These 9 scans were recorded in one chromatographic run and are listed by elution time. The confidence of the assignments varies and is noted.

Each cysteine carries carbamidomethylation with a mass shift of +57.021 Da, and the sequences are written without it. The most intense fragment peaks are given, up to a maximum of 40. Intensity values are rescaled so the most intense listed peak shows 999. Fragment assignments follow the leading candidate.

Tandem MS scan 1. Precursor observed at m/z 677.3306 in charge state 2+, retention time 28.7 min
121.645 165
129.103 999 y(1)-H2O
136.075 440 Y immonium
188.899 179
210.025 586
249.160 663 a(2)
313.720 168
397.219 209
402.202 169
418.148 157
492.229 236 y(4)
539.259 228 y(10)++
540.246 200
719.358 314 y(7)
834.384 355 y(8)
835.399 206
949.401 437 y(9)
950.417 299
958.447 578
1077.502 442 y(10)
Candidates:
- YIKDN(+0.98)GGIDTEK: strong
Elemental formula: C58H92N14O23; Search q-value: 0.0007

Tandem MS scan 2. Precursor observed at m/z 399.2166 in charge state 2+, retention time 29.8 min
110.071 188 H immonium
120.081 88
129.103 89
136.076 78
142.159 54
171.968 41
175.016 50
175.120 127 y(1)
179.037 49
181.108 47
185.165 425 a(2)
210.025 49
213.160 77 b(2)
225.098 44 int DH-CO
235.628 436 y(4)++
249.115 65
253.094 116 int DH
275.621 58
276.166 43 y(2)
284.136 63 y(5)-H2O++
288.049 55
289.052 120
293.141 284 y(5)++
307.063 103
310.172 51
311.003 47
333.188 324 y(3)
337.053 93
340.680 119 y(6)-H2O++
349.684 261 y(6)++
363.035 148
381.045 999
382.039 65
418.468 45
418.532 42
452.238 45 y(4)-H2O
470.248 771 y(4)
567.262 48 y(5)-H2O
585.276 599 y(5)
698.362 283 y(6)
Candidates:
- VLDHGTR: very strong
Elemental formula: C33H56N12O11; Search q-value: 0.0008; Peptide ends: one end was not made by the enzyme

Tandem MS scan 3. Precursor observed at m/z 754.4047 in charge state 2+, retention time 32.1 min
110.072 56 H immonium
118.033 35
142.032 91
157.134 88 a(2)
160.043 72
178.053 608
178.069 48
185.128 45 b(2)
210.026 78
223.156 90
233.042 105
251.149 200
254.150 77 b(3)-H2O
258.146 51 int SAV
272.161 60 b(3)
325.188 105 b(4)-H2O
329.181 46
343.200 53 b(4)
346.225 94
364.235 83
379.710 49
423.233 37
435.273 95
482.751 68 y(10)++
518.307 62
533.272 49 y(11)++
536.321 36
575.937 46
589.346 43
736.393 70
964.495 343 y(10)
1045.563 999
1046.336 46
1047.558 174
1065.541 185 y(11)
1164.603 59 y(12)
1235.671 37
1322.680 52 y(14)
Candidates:
- AISAVTPEAAHAAAAR at M+1: strong
Elemental formula: C64H107N21O21; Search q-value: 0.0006

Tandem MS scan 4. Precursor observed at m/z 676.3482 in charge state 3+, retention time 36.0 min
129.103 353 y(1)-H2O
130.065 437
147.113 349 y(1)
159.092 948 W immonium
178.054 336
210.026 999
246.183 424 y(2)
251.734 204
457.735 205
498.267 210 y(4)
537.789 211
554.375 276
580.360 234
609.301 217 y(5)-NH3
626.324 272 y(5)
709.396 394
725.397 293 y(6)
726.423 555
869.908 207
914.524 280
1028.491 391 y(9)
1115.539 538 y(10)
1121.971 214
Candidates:
- RLIGREWSDSTVQHDVK at M+1: weak
- RLIGREWSDSTVQ(+0.98)HDVK: very weak
The 1 Da shift has two readings: isotope or deamidation.

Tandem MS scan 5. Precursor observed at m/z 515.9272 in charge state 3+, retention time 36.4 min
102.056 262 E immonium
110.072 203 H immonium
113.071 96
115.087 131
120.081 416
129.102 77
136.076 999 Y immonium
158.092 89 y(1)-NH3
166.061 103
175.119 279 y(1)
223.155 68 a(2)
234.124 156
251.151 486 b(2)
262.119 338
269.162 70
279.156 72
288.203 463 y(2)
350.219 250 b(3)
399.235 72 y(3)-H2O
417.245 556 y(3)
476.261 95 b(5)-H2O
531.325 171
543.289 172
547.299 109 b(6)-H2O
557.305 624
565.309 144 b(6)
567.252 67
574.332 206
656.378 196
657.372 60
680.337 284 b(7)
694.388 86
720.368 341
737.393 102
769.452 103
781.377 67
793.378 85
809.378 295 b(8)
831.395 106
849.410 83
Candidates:
- LHVGSADEYRELR at M+1: strong
Elemental formula: C66H105N21O22; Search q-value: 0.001

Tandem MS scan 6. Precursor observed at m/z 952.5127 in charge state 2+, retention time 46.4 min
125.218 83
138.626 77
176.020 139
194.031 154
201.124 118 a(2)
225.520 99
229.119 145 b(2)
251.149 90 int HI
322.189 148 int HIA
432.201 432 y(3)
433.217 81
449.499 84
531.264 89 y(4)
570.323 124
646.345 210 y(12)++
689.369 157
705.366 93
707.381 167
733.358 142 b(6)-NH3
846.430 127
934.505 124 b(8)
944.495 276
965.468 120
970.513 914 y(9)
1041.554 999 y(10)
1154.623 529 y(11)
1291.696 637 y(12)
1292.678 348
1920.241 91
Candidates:
- DLIN(+0.98)RHIAPGTALVPCR: strong
Elemental formula: C82H138N26O24S

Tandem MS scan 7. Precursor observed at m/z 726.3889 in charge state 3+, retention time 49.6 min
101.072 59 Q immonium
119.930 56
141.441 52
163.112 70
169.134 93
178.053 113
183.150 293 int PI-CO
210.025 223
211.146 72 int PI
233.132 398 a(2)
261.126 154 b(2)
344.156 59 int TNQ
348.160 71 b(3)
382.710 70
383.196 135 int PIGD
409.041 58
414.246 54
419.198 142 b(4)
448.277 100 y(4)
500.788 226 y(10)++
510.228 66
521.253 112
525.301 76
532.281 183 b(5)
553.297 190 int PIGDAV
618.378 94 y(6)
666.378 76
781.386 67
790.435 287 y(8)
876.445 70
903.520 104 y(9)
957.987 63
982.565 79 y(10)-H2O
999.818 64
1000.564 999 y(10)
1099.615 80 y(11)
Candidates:
- M(+15.99)ISAITNQTTVPIGDAVISTK at M+1: very strong
Elemental formula: C93H162N24O33S; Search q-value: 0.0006

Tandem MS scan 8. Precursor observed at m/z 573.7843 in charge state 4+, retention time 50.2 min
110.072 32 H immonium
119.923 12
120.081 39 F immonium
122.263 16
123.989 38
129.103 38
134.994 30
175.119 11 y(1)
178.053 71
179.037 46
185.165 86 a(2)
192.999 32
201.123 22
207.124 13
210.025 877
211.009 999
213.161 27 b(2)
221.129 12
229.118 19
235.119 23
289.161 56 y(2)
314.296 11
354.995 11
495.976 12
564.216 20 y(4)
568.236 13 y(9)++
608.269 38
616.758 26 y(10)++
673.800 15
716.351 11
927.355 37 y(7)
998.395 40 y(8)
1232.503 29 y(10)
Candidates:
- LVETFKDLLPHATFDCDNR at M+1: strong
Elemental formula: C101H155N27O32S; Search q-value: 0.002

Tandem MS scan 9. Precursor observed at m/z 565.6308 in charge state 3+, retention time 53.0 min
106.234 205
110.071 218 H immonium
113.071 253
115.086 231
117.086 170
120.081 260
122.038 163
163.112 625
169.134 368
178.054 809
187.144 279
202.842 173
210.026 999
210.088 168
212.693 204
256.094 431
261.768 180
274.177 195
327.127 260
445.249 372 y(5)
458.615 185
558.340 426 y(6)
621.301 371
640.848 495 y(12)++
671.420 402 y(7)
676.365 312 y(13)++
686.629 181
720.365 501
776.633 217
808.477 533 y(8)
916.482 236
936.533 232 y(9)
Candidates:
- RDAACALQHLLAAAGR at M+1: strong
Elemental formula: C70H120N26O21S; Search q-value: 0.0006

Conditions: The enzyme used for digestion was trypsin. The mass spectrometer used was Q Exactive, with HCD as the fragmentation method.